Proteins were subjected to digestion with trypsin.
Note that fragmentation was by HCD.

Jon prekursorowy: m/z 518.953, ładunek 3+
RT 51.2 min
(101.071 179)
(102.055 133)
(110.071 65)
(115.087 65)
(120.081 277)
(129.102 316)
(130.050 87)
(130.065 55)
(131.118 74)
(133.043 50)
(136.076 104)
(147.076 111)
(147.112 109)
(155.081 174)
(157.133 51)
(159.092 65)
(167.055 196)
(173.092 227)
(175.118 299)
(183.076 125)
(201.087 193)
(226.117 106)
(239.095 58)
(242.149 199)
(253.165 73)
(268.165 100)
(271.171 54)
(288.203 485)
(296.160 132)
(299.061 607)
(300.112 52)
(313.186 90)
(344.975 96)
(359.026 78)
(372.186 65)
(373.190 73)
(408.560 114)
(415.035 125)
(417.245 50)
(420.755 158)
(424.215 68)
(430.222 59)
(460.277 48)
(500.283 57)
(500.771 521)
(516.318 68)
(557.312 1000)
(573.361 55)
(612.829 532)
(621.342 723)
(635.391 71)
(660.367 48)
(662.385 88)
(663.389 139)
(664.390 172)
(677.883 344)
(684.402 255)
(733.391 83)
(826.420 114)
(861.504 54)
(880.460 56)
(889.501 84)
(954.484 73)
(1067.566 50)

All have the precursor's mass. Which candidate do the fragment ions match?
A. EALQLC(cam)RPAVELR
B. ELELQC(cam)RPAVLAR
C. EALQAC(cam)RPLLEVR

The answer is EALQLC(cam)RPAVELR, option A. Series b and y, matched ions: 11 for A, 1 for B and 6 for C.

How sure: almost certain
Ion assignments:
175.12 → y_1
288.20 → y_2
417.25 → y_3
516.32 → y_4
684.40 → y_6
420.76 → y_7^2+
500.77 → y_8^2+
557.31 → y_9^2+
621.34 → y_10^2+
677.88 → y_11^2+
201.09 → b_2
612.83 → y_10-17^2+
183.08 → b_2-18
296.16 → b_3-18
424.22 → b_4-18
102.06 → a_1
173.09 → a_2
242.15 → internal LQ
268.17 → internal PAV
313.19 → internal ALQ
430.22 → internal LC(cam)R
101.07 → immonium Q
133.04 → immonium C(cam)